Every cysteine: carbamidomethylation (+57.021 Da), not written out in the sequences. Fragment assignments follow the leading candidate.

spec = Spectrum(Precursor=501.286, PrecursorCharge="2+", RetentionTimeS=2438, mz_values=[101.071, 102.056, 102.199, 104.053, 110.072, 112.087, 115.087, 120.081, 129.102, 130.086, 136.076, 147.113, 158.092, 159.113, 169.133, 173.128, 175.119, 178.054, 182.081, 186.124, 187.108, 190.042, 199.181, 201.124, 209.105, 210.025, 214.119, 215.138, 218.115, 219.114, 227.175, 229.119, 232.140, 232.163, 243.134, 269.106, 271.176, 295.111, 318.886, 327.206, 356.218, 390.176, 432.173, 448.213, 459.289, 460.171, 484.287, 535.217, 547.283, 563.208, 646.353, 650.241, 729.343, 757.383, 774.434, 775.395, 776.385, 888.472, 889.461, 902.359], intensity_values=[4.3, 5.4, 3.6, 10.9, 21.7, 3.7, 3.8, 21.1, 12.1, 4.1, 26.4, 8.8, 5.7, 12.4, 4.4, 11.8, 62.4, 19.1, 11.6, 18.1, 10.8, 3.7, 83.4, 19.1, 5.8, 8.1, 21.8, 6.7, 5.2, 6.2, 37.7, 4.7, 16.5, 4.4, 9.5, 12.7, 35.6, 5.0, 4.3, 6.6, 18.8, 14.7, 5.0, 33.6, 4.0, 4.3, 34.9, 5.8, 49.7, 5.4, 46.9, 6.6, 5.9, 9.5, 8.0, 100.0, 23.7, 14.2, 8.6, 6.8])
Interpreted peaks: 102.056 Imm-E, 112.087 Imm-R-NH3, 158.092 y1-NH3, 159.113 int(VS-CO), 175.119 y1, 187.108 int(VS), 199.181 a2, 201.124 int(EV-CO), 215.138 int(LE-CO), 227.175 b2, 229.119 int(EV), 232.140 y2, 243.134 int(LE), 356.218 b3, 448.213 y4, 547.283 y5, 646.353 y6, 757.383 y7-H2O, 775.395 y7, 888.472 y8
Top hit: LLEVVSEGR 99%
PTMs: none
Molecular formula: C43H76N12O15
Calculated mass: 1000.5553 Da
Neutral mass: 1000.557 Da
Stretches of unproven order: S6-E7

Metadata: The peptides come from proteins digested with trypsin. Note that the data were acquired on Q Exactive with HCD fragmentation.